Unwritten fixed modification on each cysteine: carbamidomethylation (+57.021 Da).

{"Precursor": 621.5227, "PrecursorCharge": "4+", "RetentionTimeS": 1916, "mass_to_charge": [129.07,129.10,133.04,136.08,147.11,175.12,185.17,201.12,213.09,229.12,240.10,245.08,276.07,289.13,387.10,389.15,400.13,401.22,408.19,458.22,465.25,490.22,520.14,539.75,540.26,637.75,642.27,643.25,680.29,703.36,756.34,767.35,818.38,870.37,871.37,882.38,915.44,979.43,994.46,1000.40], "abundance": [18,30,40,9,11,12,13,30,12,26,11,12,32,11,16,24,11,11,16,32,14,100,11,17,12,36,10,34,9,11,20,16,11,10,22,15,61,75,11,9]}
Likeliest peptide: QQCKDIDECDIVPDACKGGM[Oxidation]K
Probability correct: 90%
Molecular formula: C98H163N29O38S4
Calculated mass: 2482.0597 Da
Error: +0.8 ppm
Backbone bonds with an ion: 6 of 20
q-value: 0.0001
Protein: EGF-containing fibulin-like extracellular matrix protein 1 (EFEMP1, Q12805)
Protein positions: 40-60
Species: Homo sapiens
Measured neutral mass: 2482.062 Da
Order not shown by the fragments: Q1-I11, A15-K17, G18-M20
Fragment annotation: y1-H2O at 129.10 | immonium C(cam) at 133.04 | y1 at 147.11 | DI-CO internal at 201.12 | PD internal at 213.09 | DI internal at 229.12 | b2-NH3 at 240.10 | DE internal at 245.08 | CD internal at 276.07 | CK internal at 289.13 | CDI internal at 389.15 | b3-NH3 at 400.13 | y4 at 408.19 | y9-CH4SO^2 at 458.22 | y9^2 at 490.22 | DECD internal at 520.14 | y10^2 at 539.75 | b10-H2O^2 at 637.75 | b5-H2O at 642.27 | b5-NH3 at 643.25 | y7-CH4SO at 703.36 | b6-NH3 at 756.34 | y7 at 767.35 | y8-CH4SO at 818.38 | b7-H2O at 870.37 | b7-NH3 at 871.37 | y8 at 882.38 | y9-CH4SO at 915.44 | y9 at 979.43 | b8-NH3 at 1000.40

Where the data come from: Taxonomy: Homo sapiens. Sample conditions: material: urine; method: Orbitrap Exploris 480, FAIMS 3 compensation voltages, 180 min gradient. Enzyme: trypsin. Fragmented using HCD.